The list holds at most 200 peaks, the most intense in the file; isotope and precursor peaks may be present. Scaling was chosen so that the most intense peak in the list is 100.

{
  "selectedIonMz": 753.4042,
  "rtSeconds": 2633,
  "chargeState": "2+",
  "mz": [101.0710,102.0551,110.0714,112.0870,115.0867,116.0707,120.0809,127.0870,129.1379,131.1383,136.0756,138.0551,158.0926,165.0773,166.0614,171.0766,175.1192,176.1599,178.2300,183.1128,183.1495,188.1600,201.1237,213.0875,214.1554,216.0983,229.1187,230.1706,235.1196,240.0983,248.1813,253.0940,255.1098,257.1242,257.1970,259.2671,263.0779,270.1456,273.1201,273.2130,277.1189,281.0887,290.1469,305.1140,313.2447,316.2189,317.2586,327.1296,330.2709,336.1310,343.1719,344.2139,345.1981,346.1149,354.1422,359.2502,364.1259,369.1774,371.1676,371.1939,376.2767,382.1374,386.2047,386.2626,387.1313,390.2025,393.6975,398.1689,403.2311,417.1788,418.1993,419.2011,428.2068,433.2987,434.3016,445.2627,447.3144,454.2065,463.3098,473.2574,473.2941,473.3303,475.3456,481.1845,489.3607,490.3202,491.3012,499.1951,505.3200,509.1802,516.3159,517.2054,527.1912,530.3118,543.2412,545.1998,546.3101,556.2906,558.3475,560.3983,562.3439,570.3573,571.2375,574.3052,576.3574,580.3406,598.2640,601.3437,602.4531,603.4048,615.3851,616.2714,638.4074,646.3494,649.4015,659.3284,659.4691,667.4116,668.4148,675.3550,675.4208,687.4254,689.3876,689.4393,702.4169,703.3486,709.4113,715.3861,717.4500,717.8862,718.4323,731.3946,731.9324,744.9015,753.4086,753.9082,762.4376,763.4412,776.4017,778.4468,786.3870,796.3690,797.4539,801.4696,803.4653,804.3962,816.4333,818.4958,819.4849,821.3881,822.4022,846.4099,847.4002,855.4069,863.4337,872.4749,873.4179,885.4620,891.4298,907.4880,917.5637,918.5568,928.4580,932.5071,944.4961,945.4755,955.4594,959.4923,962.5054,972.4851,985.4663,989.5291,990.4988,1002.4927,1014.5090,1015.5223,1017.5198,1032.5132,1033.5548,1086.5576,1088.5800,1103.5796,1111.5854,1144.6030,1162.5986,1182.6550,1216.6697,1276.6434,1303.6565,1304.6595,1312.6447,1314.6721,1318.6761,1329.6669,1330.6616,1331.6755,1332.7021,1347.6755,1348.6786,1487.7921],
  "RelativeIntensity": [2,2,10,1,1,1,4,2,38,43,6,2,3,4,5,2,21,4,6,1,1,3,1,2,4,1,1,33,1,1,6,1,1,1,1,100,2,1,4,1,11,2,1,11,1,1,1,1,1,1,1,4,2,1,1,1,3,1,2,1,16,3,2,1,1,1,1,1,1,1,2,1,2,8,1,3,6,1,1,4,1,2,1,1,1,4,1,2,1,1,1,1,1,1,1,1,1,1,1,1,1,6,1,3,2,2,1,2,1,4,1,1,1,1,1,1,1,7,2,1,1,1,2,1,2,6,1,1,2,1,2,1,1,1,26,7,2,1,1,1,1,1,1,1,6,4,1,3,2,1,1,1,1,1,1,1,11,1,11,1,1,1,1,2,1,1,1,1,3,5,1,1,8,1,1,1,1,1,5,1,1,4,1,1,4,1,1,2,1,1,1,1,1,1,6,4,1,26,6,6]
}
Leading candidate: (+229.16)-NETETSVLLDR
Probability correct: 99%
Modified residues: a TMT 6/10/11-plex tag on the N-terminus
Elemental formula: C60[13C]4H109N16[15N]O24
Theoretical neutral mass: 1504.7936 Da
Residues whose order the peaks leave open: none
Identified fragments:
175.1192 y1
290.1469 y2
403.2311 y3
516.3159 y4
615.3851 y5
702.4169 y6
803.4653 y7
932.5071 y8
1033.5548 y9
1162.5986 y10
344.2139 b1
473.2574 b2
574.3052 b3
703.3486 b4
804.3962 b5
891.4298 b6
990.4988 b7
1103.5796 b8
1216.6697 b9
158.0926 y1-NH3
273.1201 y2-NH3
386.2047 y3-NH3
556.2906 b3-H2O
786.3870 b5-H2O
873.4179 b6-H2O
972.4851 b7-H2O
1086.5576 b8-NH3
1314.6721 b10-NH3
316.2189 a1
445.2627 a2
546.3101 a3
675.3550 a4
776.4017 a5
863.4337 a6
962.5054 a7
753.4086 parent^2
102.0551 imm(E)
112.0870 imm(R-NH3)
230.1706 intact tag
129.1379 reporter ion
131.1383 reporter ion
753.9082 parent^2+i

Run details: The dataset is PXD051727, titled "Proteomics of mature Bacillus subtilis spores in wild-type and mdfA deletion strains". Organism(s): Bacillus subtilis PY79. Sample details: strain: PY79; material: mature spores; extract: high pH reversed-phase peptide fraction; fraction: 1. Proteins were proteolysed with trypsin. The instrument in this experiment was Orbitrap Fusion.